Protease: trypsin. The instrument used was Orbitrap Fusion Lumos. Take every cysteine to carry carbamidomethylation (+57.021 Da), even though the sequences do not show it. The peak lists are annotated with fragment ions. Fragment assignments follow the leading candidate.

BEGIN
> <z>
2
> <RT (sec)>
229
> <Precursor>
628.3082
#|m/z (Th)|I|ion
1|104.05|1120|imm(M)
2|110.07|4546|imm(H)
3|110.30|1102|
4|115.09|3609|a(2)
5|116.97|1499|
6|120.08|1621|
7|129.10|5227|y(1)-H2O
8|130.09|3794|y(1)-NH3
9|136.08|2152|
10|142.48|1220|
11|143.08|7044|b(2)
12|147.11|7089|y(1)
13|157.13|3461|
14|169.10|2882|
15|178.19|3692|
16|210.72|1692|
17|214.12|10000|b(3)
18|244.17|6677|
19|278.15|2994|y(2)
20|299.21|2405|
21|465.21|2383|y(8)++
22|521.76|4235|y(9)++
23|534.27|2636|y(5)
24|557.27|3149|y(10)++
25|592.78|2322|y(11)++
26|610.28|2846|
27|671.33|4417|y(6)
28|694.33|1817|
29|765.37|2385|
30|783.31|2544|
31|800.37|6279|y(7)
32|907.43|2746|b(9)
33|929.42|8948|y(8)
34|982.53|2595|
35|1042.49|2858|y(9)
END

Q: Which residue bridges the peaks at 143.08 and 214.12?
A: They sit 71.04 apart, and that matches alanine (A) (residue mass 71.04).

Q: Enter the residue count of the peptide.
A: It contains 12 residues.

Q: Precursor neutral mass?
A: The value is 1254.602 Da, the product of (m/z − 1.00728) and 2.

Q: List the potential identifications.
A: AAALEEHNAAMK 0.99

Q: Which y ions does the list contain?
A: y1, y2, y5, y6, y7, y8, y9, y10 and y11.

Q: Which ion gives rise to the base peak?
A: At m/z 214.12: b(3), corresponding to the first 3 residues (AAA), charge 1+.